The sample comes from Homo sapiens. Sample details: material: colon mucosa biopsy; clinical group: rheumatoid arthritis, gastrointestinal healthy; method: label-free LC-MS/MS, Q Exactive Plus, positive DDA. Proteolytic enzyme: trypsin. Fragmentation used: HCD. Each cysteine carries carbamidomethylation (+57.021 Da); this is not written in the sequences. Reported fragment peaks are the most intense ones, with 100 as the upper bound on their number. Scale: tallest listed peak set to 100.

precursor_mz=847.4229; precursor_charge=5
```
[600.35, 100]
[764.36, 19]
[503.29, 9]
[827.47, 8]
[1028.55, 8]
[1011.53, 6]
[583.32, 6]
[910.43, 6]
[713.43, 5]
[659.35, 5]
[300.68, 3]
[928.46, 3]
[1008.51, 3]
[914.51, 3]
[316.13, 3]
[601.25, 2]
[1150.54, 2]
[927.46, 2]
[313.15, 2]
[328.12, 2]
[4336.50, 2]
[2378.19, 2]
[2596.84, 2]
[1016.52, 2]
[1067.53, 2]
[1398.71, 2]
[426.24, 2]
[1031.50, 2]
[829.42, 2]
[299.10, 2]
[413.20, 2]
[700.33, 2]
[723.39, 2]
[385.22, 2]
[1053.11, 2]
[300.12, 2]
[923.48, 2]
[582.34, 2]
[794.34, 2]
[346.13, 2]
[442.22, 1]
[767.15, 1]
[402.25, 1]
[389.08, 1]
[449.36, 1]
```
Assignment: QVKDNENVVNEYSSELEKHQLYIDETVNSNIPTNLR via the M+1 peak (85%); else none of these (15%)
Modifications: none | Molecular formula: C181H287N51O66 | Explained intensity: 74% | Backbone bonds with an ion: 9 of 35 | Source protein: Fibrinogen beta chain (FGB, P02675) | Residues: 161-196 | Observed mass: 4232.078 Da (M+1 peak) | Stretches of unproven order: Q1-V8, V9-N10, E11-V27, N34-R36
Peak identities: {"y3": 402.25, "y4": 503.29, "y5": 600.35, "y5 2+": 300.68, "y6": 713.43, "y7": 827.47, "y8": 914.51, "y9": 1028.55, "y26 3+": 1031.50, "b8": 927.46, "y3-NH3": 385.22, "y5-H2O": 582.34, "y5-NH3": 583.32, "y9-NH3": 1011.53, "b8-NH3": 910.43, "b9-H2O": 1008.51, "int PTN": 313.15, "int NSN": 316.13, "int DET-H2O": 328.12, "int DET": 346.13, "int NIPT": 426.24}